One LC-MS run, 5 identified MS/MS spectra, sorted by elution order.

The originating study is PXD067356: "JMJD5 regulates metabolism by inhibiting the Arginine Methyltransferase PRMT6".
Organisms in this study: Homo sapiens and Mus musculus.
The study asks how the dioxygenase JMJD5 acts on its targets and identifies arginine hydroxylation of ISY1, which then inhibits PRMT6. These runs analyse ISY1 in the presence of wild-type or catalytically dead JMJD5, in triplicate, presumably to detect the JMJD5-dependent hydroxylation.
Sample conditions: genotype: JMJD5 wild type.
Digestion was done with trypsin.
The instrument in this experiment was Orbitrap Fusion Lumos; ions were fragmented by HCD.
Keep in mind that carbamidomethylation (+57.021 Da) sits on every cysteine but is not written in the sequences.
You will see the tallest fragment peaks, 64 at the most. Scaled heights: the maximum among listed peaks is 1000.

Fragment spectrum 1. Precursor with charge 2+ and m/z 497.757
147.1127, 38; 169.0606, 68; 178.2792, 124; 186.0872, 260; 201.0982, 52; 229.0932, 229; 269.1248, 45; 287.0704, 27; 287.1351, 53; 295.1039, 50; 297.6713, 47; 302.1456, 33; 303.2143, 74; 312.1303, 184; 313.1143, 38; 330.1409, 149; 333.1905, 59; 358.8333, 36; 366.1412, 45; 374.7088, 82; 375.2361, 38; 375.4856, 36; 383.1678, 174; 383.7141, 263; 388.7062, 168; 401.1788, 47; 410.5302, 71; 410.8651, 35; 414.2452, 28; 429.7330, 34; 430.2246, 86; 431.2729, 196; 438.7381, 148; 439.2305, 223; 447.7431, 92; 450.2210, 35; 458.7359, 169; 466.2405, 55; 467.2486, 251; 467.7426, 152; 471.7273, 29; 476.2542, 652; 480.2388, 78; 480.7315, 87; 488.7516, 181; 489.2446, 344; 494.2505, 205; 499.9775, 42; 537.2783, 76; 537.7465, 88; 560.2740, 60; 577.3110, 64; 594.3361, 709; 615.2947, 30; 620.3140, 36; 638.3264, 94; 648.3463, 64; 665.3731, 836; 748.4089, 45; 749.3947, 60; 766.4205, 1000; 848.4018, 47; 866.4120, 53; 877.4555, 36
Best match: (carb)-GQTAYQRK
Chance of being right: 0.90
Elemental formula: C41H67N15O14 | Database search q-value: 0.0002 | Stretches of unproven order: none
Annotation:
147.1127, 38 = y1; 169.0606, 68 = none; 178.2792, 124 = none; 186.0872, 260 = none; 201.0982, 52 = a2; 229.0932, 229 = b2; 269.1248, 45 = none; 287.0704, 27 = none; 287.1351, 53 = none; 295.1039, 50 = none; 297.6713, 47 = y4++; 302.1456, 33 = a3; 303.2143, 74 = y2; 312.1303, 184 = b3-H2O; 313.1143, 38 = b3-NH3; 330.1409, 149 = b3; 333.1905, 59 = y5++; 358.8333, 36 = none; 366.1412, 45 = none; 374.7088, 82 = y6-H2O++; 375.2361, 38 = none; 375.4856, 36 = none; 383.1678, 174 = b4-H2O; 383.7141, 263 = y6++; 388.7062, 168 = none; 401.1788, 47 = b4; 410.5302, 71 = none; 410.8651, 35 = none; 414.2452, 28 = y3-NH3; 429.7330, 34 = none; 430.2246, 86 = none; 431.2729, 196 = y3; 438.7381, 148 = y7-H2O++; 439.2305, 223 = y7-NH3++; 447.7431, 92 = y7++; 450.2210, 35 = none; 458.7359, 169 = none; 466.2405, 55 = none; 467.2486, 251 = none; 467.7426, 152 = none; 471.7273, 29 = none; 476.2542, 652 = none; 480.2388, 78 = none; 480.7315, 87 = none; 488.7516, 181 = precursor-H2O++; 489.2446, 344 = precursor-NH3++; 494.2505, 205 = none; 499.9775, 42 = none; 537.2783, 76 = none; 537.7465, 88 = none; 560.2740, 60 = none; 577.3110, 64 = y4-NH3; 594.3361, 709 = y4; 615.2947, 30 = none; 620.3140, 36 = none; 638.3264, 94 = none; 648.3463, 64 = y5-NH3; 665.3731, 836 = y5; 748.4089, 45 = y6-H2O; 749.3947, 60 = y6-NH3; 766.4205, 1000 = y6; 848.4018, 47 = b7; 866.4120, 53 = none; 877.4555, 36 = y7-NH3

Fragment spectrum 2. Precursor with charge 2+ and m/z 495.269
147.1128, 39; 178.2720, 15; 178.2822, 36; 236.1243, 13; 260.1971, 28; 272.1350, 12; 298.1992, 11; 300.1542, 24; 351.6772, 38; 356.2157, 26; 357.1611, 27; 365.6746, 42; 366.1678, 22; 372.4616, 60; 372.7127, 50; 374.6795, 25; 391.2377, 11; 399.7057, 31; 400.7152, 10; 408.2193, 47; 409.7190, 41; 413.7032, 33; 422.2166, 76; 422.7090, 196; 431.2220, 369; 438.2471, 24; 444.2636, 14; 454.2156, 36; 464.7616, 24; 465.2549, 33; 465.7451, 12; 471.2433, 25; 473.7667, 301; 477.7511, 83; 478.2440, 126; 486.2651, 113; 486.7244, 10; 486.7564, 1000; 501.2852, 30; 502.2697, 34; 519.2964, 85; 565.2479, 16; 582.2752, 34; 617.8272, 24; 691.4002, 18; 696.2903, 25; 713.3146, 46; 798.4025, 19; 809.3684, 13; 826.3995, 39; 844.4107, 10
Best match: (carb)-RRDQMIK
Chance of being right: 0.85
Other possibilities: other, 0.15
Elemental formula: C39H72N16O12S | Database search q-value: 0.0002 | Stretches of unproven order: R1-R2
Annotation:
147.1128, 39 = y1; 178.2720, 15 = none; 178.2822, 36 = none; 236.1243, 13 = none; 260.1971, 28 = y2; 272.1350, 12 = RD internal; 298.1992, 11 = none; 300.1542, 24 = b4++; 351.6772, 38 = none; 356.2157, 26 = b2; 357.1611, 27 = b5-NH3++; 365.6746, 42 = b5++; 366.1678, 22 = none; 372.4616, 60 = none; 372.7127, 50 = none; 374.6795, 25 = none; 391.2377, 11 = y3; 399.7057, 31 = none; 400.7152, 10 = none; 408.2193, 47 = none; 409.7190, 41 = none; 413.7032, 33 = b6-NH3++; 422.2166, 76 = b6++; 422.7090, 196 = none; 431.2220, 369 = none; 438.2471, 24 = none; 444.2636, 14 = none; 454.2156, 36 = b3-NH3; 464.7616, 24 = none; 465.2549, 33 = none; 465.7451, 12 = none; 471.2433, 25 = b3; 473.7667, 301 = none; 477.7511, 83 = none; 478.2440, 126 = none; 486.2651, 113 = precursor-H2O++; 486.7244, 10 = none; 486.7564, 1000 = precursor-NH3++; 501.2852, 30 = y4-H2O; 502.2697, 34 = y4-NH3; 519.2964, 85 = y4; 565.2479, 16 = none; 582.2752, 34 = b4-NH3; 617.8272, 24 = none; 691.4002, 18 = none; 696.2903, 25 = none; 713.3146, 46 = b5-NH3; 798.4025, 19 = none; 809.3684, 13 = none; 826.3995, 39 = b6-NH3; 844.4107, 10 = none

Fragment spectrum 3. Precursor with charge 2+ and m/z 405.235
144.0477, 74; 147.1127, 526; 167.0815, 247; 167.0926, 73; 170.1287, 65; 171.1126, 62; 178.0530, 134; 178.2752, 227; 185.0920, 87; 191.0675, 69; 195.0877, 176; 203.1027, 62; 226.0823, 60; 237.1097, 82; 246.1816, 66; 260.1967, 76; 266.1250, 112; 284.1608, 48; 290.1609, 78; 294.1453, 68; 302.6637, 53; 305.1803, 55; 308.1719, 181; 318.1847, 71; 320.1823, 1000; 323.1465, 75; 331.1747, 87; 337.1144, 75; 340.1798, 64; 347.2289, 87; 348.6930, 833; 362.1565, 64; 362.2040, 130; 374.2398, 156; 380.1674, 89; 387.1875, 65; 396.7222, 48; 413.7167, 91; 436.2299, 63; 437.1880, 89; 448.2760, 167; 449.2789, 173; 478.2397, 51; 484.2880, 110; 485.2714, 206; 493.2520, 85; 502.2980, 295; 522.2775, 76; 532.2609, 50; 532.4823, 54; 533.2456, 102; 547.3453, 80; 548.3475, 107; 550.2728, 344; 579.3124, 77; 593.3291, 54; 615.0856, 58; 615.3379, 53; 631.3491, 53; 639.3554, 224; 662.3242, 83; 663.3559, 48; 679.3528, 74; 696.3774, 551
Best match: LGHQNLK
Chance of being right: 0.99
Elemental formula: C35H60N12O10 | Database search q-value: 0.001 | Peptide ends: one end was not made by the enzyme | Stretches of unproven order: none
Annotation:
144.0477, 74 = none; 147.1127, 526 = y1; 167.0815, 247 = none; 167.0926, 73 = GH-CO internal; 170.1287, 65 = none; 171.1126, 62 = b2; 178.0530, 134 = none; 178.2752, 227 = none; 185.0920, 87 = none; 191.0675, 69 = none; 195.0877, 176 = GH internal; 203.1027, 62 = none; 226.0823, 60 = none; 237.1097, 82 = none; 246.1816, 66 = none; 260.1967, 76 = y2; 266.1250, 112 = HQ internal; 284.1608, 48 = none; 290.1609, 78 = b3-H2O; 294.1453, 68 = none; 302.6637, 53 = none; 305.1803, 55 = none; 308.1719, 181 = b3; 318.1847, 71 = none; 320.1823, 1000 = y5++; 323.1465, 75 = GHQ internal; 331.1747, 87 = none; 337.1144, 75 = none; 340.1798, 64 = y6-NH3++; 347.2289, 87 = none; 348.6930, 833 = y6++; 362.1565, 64 = none; 362.2040, 130 = none; 374.2398, 156 = y3; 380.1674, 89 = HQN internal; 387.1875, 65 = none; 396.7222, 48 = precursor-NH3++; 413.7167, 91 = none; 436.2299, 63 = b4; 437.1880, 89 = GHQN internal; 448.2760, 167 = none; 449.2789, 173 = none; 478.2397, 51 = none; 484.2880, 110 = y4-H2O; 485.2714, 206 = y4-NH3; 493.2520, 85 = HQNL internal; 502.2980, 295 = y4; 522.2775, 76 = a5; 532.2609, 50 = b5-H2O; 532.4823, 54 = none; 533.2456, 102 = b5-NH3; 547.3453, 80 = none; 548.3475, 107 = none; 550.2728, 344 = b5; 579.3124, 77 = none; 593.3291, 54 = none; 615.0856, 58 = none; 615.3379, 53 = none; 631.3491, 53 = none; 639.3554, 224 = y5; 662.3242, 83 = none; 663.3559, 48 = b6; 679.3528, 74 = y6-NH3; 696.3774, 551 = y6

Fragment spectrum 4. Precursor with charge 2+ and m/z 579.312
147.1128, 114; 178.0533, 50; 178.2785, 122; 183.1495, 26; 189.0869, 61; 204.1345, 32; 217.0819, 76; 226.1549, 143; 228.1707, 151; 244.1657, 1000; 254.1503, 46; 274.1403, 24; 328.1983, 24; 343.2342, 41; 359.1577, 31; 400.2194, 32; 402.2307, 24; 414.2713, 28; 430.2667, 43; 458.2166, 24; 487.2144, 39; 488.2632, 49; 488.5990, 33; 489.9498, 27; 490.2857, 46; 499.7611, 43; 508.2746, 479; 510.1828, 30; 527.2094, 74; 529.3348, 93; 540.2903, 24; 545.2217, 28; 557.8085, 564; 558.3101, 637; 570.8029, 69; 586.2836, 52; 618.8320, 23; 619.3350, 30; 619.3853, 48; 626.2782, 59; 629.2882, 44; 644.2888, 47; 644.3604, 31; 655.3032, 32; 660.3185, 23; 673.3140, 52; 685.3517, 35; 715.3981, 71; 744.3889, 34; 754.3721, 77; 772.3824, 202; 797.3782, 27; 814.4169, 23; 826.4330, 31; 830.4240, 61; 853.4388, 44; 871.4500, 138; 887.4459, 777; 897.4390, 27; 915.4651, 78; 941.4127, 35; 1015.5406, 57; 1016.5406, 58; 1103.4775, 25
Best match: (carb)-VKGDADVSVPK
Chance of being right: 0.90
Elemental formula: C49H84N14O18 | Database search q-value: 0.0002 | Taxon: Homo sapiens | Stretches of unproven order: none
Annotation:
147.1128, 114 = y1; 178.0533, 50 = none; 178.2785, 122 = none; 183.1495, 26 = none; 189.0869, 61 = none; 204.1345, 32 = none; 217.0819, 76 = none; 226.1549, 143 = y2-H2O; 228.1707, 151 = none; 244.1657, 1000 = y2; 254.1503, 46 = b2-NH3; 274.1403, 24 = none; 328.1983, 24 = b3; 343.2342, 41 = y3; 359.1577, 31 = none; 400.2194, 32 = none; 402.2307, 24 = none; 414.2713, 28 = none; 430.2667, 43 = y4; 458.2166, 24 = none; 487.2144, 39 = none; 488.2632, 49 = none; 488.5990, 33 = none; 489.9498, 27 = none; 490.2857, 46 = none; 499.7611, 43 = y10-NH3++; 508.2746, 479 = y10++; 510.1828, 30 = none; 527.2094, 74 = none; 529.3348, 93 = y5; 540.2903, 24 = none; 545.2217, 28 = none; 557.8085, 564 = none; 558.3101, 637 = none; 570.8029, 69 = precursor-NH3++; 586.2836, 52 = none; 618.8320, 23 = none; 619.3350, 30 = none; 619.3853, 48 = none; 626.2782, 59 = none; 629.2882, 44 = b6; 644.2888, 47 = none; 644.3604, 31 = y6; 655.3032, 32 = none; 660.3185, 23 = none; 673.3140, 52 = none; 685.3517, 35 = none; 715.3981, 71 = y7; 744.3889, 34 = none; 754.3721, 77 = none; 772.3824, 202 = none; 797.3782, 27 = b8-H2O; 814.4169, 23 = none; 826.4330, 31 = none; 830.4240, 61 = y8; 853.4388, 44 = none; 871.4500, 138 = none; 887.4459, 777 = y9; 897.4390, 27 = b9-NH3; 915.4651, 78 = none; 941.4127, 35 = none; 1015.5406, 57 = y10; 1016.5406, 58 = y10 isotope; 1103.4775, 25 = none

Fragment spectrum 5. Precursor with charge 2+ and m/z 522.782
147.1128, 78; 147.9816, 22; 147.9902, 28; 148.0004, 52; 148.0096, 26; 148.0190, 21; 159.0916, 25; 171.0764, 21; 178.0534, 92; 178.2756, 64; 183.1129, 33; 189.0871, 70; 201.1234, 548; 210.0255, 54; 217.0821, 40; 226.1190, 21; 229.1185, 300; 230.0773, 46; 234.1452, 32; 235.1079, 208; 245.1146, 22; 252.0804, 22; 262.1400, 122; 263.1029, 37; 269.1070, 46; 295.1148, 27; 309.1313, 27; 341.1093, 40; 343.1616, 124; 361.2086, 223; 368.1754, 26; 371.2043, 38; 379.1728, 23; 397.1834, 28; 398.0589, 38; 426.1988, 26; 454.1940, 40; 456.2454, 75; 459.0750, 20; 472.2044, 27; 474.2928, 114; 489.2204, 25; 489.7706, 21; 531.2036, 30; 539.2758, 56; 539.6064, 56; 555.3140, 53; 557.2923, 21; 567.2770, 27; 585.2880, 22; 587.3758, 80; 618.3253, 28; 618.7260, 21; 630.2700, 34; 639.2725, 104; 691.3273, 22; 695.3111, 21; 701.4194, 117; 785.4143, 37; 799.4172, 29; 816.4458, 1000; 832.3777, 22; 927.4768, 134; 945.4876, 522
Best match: VEN(deam)NLIVDK
Chance of being right: 0.85
Other possibilities: VENN(deam)LIVDK, 0.10
Elemental formula: C45H77N11O17 | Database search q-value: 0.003 | Taxon: Homo sapiens | Stretches of unproven order: none
Annotation (first sequence):
147.1128, 78 = y1; 147.9816, 22 = none; 147.9902, 28 = none; 148.0004, 52 = none; 148.0096, 26 = none; 148.0190, 21 = none; 159.0916, 25 = none; 171.0764, 21 = none; 178.0534, 92 = none; 178.2756, 64 = none; 183.1129, 33 = none; 189.0871, 70 = none; 201.1234, 548 = a2; 210.0255, 54 = none; 217.0821, 40 = none; 226.1190, 21 = none; 229.1185, 300 = b2; 230.0773, 46 = N(deam)N internal; 234.1452, 32 = none; 235.1079, 208 = none; 245.1146, 22 = y2-NH3; 252.0804, 22 = none; 262.1400, 122 = y2; 263.1029, 37 = none; 269.1070, 46 = none; 295.1148, 27 = none; 309.1313, 27 = none; 341.1093, 40 = none; 343.1616, 124 = N(deam)NL internal; 361.2086, 223 = y3; 368.1754, 26 = none; 371.2043, 38 = none; 379.1728, 23 = none; 397.1834, 28 = none; 398.0589, 38 = none; 426.1988, 26 = none; 454.1940, 40 = none; 456.2454, 75 = N(deam)NLI internal; 459.0750, 20 = none; 472.2044, 27 = EN(deam)NL internal; 474.2928, 114 = y4; 489.2204, 25 = none; 489.7706, 21 = none; 531.2036, 30 = none; 539.2758, 56 = none; 539.6064, 56 = none; 555.3140, 53 = none; 557.2923, 21 = none; 567.2770, 27 = none; 585.2880, 22 = none; 587.3758, 80 = y5; 618.3253, 28 = none; 618.7260, 21 = none; 630.2700, 34 = none; 639.2725, 104 = none; 691.3273, 22 = none; 695.3111, 21 = none; 701.4194, 117 = y6; 785.4143, 37 = none; 799.4172, 29 = y7-NH3; 816.4458, 1000 = y7; 832.3777, 22 = none; 927.4768, 134 = y8-H2O; 945.4876, 522 = y8